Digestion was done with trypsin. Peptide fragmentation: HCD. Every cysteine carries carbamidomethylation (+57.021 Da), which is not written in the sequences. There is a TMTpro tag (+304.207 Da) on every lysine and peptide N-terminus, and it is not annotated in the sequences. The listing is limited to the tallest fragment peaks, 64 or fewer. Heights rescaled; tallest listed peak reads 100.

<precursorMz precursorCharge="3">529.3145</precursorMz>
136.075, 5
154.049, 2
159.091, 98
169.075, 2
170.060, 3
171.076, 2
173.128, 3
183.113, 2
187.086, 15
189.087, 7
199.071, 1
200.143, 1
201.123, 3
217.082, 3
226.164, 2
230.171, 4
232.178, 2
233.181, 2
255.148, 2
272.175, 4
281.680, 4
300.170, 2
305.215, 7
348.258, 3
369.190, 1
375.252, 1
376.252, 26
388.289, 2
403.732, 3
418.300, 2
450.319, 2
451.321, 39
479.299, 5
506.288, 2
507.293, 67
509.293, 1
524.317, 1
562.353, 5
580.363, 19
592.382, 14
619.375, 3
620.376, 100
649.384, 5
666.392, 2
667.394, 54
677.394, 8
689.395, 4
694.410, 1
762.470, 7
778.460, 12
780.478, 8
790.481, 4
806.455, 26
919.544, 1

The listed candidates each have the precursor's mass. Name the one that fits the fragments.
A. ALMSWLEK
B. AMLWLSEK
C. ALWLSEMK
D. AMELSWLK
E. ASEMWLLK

B - AMLWLSEK. Number of matched b and y ions: 5 for A, 10 for B, 3 for C, 4 for D and 3 for E.

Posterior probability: 99%
Ion assignments: 451.321 [y_1], 226.164 [y_1^2+], 580.363 [y_2], 667.394 [y_3], 780.478 [y_4], 376.252 [b_1], 507.293 [b_2], 620.376 [b_3], 806.455 [b_4], 919.544 [b_5], 562.353 [y_2-18], 281.680 [y_2-18^2+], 649.384 [y_3-18], 762.470 [y_4-18], 348.258 [a_1], 479.299 [a_2], 592.382 [a_3], 778.460 [a_4], 173.128 [internal LS-28], 183.113 [internal LS-18], 189.087 [internal SE-28], 199.071 [internal SE-18], 201.123 [internal LS], 217.082 [internal SE], 272.175 [internal LW-28], 300.170 [internal LW], 159.091 [imm W], 305.215 [tag ion]